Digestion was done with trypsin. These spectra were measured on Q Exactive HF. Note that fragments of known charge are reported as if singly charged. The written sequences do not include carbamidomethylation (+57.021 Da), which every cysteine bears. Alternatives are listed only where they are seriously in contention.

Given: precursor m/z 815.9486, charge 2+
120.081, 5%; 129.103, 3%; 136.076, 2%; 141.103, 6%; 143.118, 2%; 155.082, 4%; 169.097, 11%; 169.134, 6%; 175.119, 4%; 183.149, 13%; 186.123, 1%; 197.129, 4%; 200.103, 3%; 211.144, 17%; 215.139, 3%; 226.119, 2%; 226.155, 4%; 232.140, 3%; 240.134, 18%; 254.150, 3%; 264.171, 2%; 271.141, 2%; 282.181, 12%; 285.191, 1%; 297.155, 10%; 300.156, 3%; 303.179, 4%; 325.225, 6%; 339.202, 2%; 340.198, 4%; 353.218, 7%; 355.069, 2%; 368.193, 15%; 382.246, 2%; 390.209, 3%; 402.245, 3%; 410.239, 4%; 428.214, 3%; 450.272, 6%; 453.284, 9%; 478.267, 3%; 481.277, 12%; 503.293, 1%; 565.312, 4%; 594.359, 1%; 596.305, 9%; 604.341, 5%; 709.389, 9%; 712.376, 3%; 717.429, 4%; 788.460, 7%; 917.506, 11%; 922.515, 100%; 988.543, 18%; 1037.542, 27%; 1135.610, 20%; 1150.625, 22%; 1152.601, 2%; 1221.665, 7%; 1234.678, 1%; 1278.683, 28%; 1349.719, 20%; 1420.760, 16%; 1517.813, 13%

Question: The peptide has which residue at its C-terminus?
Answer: R (arginine).

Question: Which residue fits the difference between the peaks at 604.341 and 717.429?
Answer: Difference 113.088, in line with leucine or isoleucine (L/I) (residue mass 113.084).

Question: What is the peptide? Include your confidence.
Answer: {"ELGPVFAEALTIAGSR": "90%"}

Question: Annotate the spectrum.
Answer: imm F at 120.081; y1 at 175.119; a2 at 215.139; b3 at 300.156; y4 at 390.209; b5-H2O at 478.267; y5 at 503.293; y6 at 604.341; y7 at 717.429; y8 at 788.460; y9 at 917.506; y10 at 988.543; y11 at 1135.610; y12 at 1234.678

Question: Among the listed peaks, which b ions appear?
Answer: b3.

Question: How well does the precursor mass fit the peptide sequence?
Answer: The theoretical value, m/z 815.9436, yields a relative error of +6.1 ppm.

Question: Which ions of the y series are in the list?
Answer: y1, y4, y5, y6, y7, y8, y9, y10, y11 and y12.

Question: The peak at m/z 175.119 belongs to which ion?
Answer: Assignment for m/z 175.119: y1, i.e. the last residue (R), charge 1+.